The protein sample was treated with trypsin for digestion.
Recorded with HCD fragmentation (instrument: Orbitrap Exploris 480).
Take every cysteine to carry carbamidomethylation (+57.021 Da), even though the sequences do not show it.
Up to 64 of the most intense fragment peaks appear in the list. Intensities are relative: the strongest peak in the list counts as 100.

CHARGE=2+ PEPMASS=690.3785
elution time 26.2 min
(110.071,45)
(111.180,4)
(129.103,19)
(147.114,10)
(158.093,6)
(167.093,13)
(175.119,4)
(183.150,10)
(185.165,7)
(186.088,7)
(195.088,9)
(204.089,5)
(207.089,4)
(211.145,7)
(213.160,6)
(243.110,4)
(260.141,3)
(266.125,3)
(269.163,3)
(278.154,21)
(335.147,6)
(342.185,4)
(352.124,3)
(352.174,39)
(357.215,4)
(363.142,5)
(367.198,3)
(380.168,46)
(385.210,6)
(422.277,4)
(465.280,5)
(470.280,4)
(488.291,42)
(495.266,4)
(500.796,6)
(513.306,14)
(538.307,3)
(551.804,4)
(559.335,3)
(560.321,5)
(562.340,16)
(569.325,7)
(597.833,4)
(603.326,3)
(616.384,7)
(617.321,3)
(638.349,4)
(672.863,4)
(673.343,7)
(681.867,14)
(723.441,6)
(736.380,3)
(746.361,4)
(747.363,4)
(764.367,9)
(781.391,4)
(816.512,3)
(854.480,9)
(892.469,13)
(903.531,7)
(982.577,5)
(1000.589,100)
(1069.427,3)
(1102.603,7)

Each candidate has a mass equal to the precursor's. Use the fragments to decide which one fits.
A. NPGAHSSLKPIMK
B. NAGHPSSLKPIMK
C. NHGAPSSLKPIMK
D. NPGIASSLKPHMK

NAGHPSSLKPIMK, option B. Matches among the b and y ions: 12 for A, 19 for B, 15 for C and 5 for D.

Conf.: near certain, 99%
Fragment ions: 147.114 [y1], 278.154 [y2], 488.291 [y4], 616.384 [y5], 816.512 [y7], 903.531 [y8], 1000.589 [y9], 500.796 [y9^2], 569.325 [y10^2], 597.833 [y11^2], 186.088 [b2], 243.110 [b3], 380.168 [b4], 764.367 [b8], 892.469 [b9], 495.266 [b10^2], 1102.603 [b11], 551.804 [b11^2], 617.321 [b12^2], 129.103 [y1-H2O], 260.141 [y2-H2O], 470.280 [y4-H2O], 982.577 [y9-H2O], 560.321 [y10-H2O^2], 363.142 [b4-NH3], 746.361 [b8-H2O], 158.093 [a2], 352.174 [a4], 736.380 [a8], 681.867 [p-NH3^2], 167.093 [int GH-CO], 183.150 [int PI-CO], 195.088 [int GH], 211.145 [int PI], 266.125 [int AGH], 342.185 [int PIM], 385.210 [int PSSL], 513.306 [int PSSLK], 110.071 [imm H]